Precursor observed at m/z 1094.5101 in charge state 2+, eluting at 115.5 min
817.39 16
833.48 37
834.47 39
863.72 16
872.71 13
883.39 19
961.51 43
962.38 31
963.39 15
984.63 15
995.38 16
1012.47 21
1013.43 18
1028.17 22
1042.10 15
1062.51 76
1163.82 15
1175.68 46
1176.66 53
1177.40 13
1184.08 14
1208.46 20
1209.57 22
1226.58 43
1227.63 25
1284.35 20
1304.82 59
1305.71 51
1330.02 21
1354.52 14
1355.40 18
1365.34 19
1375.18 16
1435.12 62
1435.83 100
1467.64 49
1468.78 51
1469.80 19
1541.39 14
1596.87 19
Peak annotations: [(1304.82, "y11"), (1305.71, "y11 isotope"), (1468.78, "y12 isotope"), (1467.64, "y12"), (1175.68, "y10"), (961.51, "y8"), (1226.58, "b10"), (833.48, "y7"), (962.38, "y8 isotope"), (1227.63, "b10 isotope"), (1209.57, "b10-NH3"), (1012.47, "b8"), (1208.46, "b10-H2O"), (883.39, "b7"), (995.38, "b8-NH3"), (1354.52, "b11")]
ID: SDLEM(ox)QYETLQEELMALK at M+1, 0.40 / SDLEM(ox)QYETLQ(deam)EELMALK, 0.35 / something else, 0.25
The 1 Da shift has two readings: isotope or deamidation.
Neutral mass: 2187.006 Da (M+1 peak)

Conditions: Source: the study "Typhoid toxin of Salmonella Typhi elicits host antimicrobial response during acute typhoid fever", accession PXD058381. The sample was prepared from Homo sapiens. Plasma proteomics of human participants challenged with wild-type toxigenic or toxin-negative Salmonella Typhi, compared with uninfected baseline samples. The study asks which host proteins are released in response to typhoid toxin during bacteraemia. The sample: material: blood plasma, immunodepleted of 14 abundant proteins. Peptides were generated by digestion with trypsin. MS instrument: LTQ Orbitrap Elite | fragmentation: CID. Fragments were measured at unit resolution, so match them within 0.5 m/z.